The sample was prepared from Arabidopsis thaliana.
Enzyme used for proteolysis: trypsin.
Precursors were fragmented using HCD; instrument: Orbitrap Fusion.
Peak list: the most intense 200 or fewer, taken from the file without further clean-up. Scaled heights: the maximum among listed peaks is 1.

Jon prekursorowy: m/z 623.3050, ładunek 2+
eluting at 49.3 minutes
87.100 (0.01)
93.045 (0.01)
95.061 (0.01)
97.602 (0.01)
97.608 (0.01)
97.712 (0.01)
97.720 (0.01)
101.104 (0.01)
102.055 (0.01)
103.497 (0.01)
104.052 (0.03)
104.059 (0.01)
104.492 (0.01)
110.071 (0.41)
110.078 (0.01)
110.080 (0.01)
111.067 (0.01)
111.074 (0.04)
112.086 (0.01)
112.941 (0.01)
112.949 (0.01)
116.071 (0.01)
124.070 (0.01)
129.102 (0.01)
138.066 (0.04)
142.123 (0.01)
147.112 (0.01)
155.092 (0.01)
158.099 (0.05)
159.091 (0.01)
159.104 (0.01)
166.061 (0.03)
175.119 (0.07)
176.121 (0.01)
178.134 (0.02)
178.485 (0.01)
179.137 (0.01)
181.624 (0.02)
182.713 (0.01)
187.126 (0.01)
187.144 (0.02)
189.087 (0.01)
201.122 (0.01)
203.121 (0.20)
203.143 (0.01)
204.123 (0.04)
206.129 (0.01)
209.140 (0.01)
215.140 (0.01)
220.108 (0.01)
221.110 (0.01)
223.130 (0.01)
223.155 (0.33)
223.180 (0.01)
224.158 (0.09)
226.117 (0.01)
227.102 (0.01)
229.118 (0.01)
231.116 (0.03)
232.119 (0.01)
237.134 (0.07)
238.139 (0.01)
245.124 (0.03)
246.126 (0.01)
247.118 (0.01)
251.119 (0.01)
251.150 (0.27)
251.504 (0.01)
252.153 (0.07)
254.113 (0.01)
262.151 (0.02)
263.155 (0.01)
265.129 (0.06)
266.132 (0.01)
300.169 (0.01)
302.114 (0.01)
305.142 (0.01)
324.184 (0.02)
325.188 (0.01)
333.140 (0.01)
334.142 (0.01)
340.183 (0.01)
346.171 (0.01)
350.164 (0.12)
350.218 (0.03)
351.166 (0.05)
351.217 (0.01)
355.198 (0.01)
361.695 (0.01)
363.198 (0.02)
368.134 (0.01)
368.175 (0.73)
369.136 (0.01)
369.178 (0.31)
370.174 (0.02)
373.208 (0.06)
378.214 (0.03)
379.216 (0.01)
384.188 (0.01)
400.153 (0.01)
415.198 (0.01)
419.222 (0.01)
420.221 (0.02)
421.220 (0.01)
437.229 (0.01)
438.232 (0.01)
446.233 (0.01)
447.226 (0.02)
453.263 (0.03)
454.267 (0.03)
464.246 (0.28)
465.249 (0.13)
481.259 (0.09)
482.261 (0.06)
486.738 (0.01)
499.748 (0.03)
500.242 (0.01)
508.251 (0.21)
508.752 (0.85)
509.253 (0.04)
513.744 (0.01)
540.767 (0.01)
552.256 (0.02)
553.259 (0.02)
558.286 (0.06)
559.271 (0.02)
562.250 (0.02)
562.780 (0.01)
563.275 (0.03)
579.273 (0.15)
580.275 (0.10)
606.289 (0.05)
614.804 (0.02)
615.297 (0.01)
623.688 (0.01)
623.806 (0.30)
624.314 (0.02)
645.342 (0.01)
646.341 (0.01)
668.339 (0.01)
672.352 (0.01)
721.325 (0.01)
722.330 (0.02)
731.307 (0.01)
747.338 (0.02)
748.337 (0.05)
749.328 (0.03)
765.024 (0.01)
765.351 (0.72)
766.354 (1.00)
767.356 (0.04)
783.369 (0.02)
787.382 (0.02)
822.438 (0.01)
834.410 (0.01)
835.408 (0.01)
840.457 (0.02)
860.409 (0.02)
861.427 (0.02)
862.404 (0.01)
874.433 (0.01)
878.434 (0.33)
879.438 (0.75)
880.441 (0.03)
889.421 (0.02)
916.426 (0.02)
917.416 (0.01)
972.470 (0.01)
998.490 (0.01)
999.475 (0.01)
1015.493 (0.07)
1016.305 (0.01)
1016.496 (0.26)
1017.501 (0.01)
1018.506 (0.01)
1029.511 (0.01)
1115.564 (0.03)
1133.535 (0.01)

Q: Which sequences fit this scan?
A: MVHIWDTTSR (prob. 99%)

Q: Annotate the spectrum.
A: {"104.052": "Imm-M", "110.071": "Imm-H", "112.086": "Imm-R-NH3", "159.091": "Imm-W", "175.119": "y1", "176.121": "y1 iso1", "189.087": "int TS", "203.121": "a2", "204.123": "a2 iso1", "209.140": "int VH-CO", "223.155": "int HI-CO", "224.158": "int HI-CO iso1", "231.116": "b2", "232.119": "b2 iso1", "237.134": "int VH", "238.139": "int VH iso1", "245.124": "y2-NH3", "246.126": "y2-NH3 iso1", "251.150": "int HI", "252.153": "int HI iso1", "262.151": "y2", "263.155": "y2 iso1", "300.169": "int IW", "302.114": "int WD", "340.183": "a3", "346.171": "y3-NH3", "350.164": "b3-H2O", "350.218": "int VHI", "351.166": "b3-H2O iso1", "363.198": "y3", "368.175": "b3", "369.178": "b3 iso1", "415.198": "int IWD", "437.229": "int HIW", "446.233": "y4-H2O", "453.263": "a4", "464.246": "y4", "465.249": "y4 iso1", "481.259": "b4", "508.251": "y8++", "552.256": "int HIWD", "562.250": "y5-NH3", "579.273": "y5", "580.275": "y5 iso1", "747.338": "y6-H2O", "765.351": "y6", "878.434": "y7", "1015.493": "y8"}

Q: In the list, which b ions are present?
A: b2, b3 and b4.

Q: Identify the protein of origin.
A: At2g43770 (At2g43770, O22826), residues 295 to 304 (not unique: other genes encoding it, 1).